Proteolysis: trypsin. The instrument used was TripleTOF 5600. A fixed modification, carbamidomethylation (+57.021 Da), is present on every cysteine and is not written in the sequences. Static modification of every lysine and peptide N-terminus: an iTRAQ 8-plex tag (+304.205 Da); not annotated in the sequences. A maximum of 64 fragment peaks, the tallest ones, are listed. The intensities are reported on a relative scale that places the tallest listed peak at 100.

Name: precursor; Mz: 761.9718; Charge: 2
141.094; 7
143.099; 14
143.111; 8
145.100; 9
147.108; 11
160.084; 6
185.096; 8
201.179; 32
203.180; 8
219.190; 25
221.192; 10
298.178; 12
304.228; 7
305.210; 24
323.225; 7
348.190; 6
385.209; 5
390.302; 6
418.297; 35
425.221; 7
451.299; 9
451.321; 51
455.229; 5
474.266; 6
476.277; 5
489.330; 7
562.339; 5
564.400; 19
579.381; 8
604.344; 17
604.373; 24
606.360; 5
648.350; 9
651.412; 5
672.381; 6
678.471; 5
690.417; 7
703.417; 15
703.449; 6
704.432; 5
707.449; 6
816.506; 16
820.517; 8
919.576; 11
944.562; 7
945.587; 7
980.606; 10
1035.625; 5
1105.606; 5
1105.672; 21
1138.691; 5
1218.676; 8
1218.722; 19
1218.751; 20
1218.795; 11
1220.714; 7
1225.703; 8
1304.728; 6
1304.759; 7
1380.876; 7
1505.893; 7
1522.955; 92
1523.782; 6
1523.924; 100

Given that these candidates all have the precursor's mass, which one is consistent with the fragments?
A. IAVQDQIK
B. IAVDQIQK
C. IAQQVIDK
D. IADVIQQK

Option D, IADVIQQK. A count of matched b and y ions gives 5 for A, 8 for B, 4 for C and 11 for D.

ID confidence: secure, 99%
Fragment assignments:
- 305.210: intact tag
- 390.302: a1
- 418.297: b1
- 451.321: y1
- 489.330: b2
- 579.381: y2
- 690.417: y3-NH3
- 703.417: b4
- 707.449: y3
- 816.506: b5
- 820.517: y4
- 919.576: y5
- 944.562: b6
- 1105.672: y7